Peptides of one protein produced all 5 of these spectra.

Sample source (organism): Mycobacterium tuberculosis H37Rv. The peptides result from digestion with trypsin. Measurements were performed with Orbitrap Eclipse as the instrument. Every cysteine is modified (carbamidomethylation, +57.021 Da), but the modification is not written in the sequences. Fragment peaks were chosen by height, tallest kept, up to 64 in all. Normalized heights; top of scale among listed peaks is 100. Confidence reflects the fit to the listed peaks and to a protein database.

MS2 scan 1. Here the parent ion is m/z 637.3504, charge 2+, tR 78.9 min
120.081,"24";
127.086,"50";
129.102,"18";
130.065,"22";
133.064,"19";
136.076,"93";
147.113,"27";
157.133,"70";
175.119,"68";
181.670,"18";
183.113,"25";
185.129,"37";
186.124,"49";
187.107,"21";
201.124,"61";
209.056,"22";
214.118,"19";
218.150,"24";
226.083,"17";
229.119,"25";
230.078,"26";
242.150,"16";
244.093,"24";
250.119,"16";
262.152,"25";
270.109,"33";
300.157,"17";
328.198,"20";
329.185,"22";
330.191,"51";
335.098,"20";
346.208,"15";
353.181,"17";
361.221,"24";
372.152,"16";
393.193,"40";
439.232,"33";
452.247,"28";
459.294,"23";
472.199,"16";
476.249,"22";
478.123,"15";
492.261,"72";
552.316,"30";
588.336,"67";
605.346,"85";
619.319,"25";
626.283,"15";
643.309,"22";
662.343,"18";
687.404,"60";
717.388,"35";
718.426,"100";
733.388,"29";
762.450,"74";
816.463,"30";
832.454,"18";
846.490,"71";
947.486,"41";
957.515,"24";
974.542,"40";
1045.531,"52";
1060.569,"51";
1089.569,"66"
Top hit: ALDQQLIVMSR, 0.99
Labelled peaks: {"175.119": "y1", "262.152": "y2", "393.193": "y3", "492.261": "y4", "605.346": "y5", "718.426": "y6", "846.490": "y7", "974.542": "y8", "1089.569": "y9", "185.129": "b2", "300.157": "b3", "957.515": "y8-17", "157.133": "a2", "372.152": "int DQQ"}

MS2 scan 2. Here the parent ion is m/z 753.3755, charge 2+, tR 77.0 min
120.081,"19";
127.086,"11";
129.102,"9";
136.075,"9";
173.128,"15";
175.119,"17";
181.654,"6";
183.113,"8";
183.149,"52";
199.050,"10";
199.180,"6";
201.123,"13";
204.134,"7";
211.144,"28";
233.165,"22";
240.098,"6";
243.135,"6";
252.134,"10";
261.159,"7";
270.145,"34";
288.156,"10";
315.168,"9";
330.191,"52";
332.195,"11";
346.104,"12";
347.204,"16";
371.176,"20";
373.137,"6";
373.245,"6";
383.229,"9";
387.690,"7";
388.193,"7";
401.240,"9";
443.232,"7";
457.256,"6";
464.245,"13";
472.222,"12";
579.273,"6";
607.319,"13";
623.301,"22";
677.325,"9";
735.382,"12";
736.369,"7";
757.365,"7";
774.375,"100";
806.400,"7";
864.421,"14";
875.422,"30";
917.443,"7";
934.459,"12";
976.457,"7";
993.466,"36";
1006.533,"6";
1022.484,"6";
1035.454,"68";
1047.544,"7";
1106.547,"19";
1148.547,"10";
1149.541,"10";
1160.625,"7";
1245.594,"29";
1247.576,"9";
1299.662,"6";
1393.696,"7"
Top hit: LFPICTPGASDTAR, 0.99
Labelled peaks: {"175.119": "y1", "347.204": "y3", "677.325": "y7", "774.375": "y8", "387.690": "y8^2+", "875.422": "y9", "1035.454": "y10", "1148.547": "y11", "1245.594": "y12", "623.301": "y12^2+", "261.159": "b2", "233.165": "a2", "371.176": "int PIC", "472.222": "int PICT", "120.081": "immonium F", "388.193": "y8^2+ 13C", "1149.541": "y11 13C"}

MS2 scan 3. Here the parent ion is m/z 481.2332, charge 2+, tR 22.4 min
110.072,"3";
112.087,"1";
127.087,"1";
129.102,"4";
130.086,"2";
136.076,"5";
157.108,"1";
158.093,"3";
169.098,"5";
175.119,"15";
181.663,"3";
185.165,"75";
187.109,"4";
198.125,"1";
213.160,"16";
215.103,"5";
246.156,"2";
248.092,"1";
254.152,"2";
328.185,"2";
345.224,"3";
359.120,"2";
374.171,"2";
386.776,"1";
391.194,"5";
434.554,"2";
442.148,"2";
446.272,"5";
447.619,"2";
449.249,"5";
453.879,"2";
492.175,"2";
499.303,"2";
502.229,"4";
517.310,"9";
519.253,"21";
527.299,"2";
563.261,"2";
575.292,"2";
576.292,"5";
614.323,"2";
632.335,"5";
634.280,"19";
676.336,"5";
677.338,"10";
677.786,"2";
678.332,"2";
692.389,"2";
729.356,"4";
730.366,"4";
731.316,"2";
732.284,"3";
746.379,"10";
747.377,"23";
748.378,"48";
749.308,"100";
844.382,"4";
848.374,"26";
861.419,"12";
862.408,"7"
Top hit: LVDDQSER, 0.99
Labelled peaks: {"175.119": "y1", "391.194": "y3", "519.253": "y4", "634.280": "y5", "749.308": "y6", "848.374": "y7", "213.160": "b2", "328.185": "b3", "157.108": "y1-18", "158.093": "y1-17", "374.171": "y3-17", "502.229": "y4-17", "732.284": "y6-17", "185.165": "a2", "359.120": "int DDQ", "112.087": "immonium R-17"}
Probable second peptide in the scan: VDNDATVAR [z=2] - b2 215.103, y2 246.156, y3 345.224, y4 446.272, y5 517.310, y6 632.335, y7 746.379

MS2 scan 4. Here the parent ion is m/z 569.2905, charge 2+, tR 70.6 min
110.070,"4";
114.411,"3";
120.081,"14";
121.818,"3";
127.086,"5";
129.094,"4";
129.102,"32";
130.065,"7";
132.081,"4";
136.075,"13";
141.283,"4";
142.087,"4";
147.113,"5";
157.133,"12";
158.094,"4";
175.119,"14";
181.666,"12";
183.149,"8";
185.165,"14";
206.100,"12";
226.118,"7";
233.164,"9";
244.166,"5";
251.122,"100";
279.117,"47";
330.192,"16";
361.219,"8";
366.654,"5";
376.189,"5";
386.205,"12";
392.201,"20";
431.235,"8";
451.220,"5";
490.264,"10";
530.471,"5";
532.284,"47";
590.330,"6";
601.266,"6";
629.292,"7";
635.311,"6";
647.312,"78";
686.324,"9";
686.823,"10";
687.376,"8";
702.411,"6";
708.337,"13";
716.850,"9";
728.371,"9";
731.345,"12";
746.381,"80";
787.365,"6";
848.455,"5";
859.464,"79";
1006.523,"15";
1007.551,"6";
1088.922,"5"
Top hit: MFLVDTAQGR, 0.99
Labelled peaks: {"175.119": "y1", "431.235": "y4", "532.284": "y5", "647.312": "y6", "746.381": "y7", "859.464": "y8", "279.117": "b2", "392.201": "b3", "158.094": "y1-17", "728.371": "y7-18", "251.122": "a2", "120.081": "immonium F"}

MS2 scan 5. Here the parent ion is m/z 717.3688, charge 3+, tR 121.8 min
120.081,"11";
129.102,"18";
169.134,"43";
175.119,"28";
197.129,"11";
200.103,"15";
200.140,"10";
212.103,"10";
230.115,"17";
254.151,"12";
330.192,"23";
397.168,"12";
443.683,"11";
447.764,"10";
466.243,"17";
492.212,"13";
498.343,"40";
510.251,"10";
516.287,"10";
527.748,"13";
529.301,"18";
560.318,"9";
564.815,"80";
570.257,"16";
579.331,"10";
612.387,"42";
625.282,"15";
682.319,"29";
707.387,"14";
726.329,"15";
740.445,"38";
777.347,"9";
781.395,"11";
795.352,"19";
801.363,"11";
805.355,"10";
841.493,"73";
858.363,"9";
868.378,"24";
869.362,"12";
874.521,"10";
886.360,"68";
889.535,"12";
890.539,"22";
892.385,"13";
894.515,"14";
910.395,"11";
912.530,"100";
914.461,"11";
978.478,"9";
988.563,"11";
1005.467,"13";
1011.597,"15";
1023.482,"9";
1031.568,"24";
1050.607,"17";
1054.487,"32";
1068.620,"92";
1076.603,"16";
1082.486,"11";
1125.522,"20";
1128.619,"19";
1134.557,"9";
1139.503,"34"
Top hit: VCHLDTCPVGVATQNPLLR, 0.99
Labelled peaks: {"175.119": "y1", "498.343": "y4", "612.387": "y5", "740.445": "y6", "841.493": "y7", "912.530": "y8", "1011.597": "y9", "1068.620": "y10", "397.168": "b3", "510.251": "b4", "625.282": "b5", "726.329": "b6", "886.360": "b7", "443.683": "b7^2+", "492.212": "b8^2+", "1082.486": "b9", "1139.503": "b10", "570.257": "b10^2+", "894.515": "y8-18", "447.764": "y8-18^2+", "1050.607": "y10-18", "858.363": "a7", "1054.487": "a9", "169.134": "int PV-28", "197.129": "int PV", "212.103": "int NP", "230.115": "int TQ", "254.151": "int PVG"}

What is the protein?
Glutamate synthase [NADPH] large chain (gltB, P96218).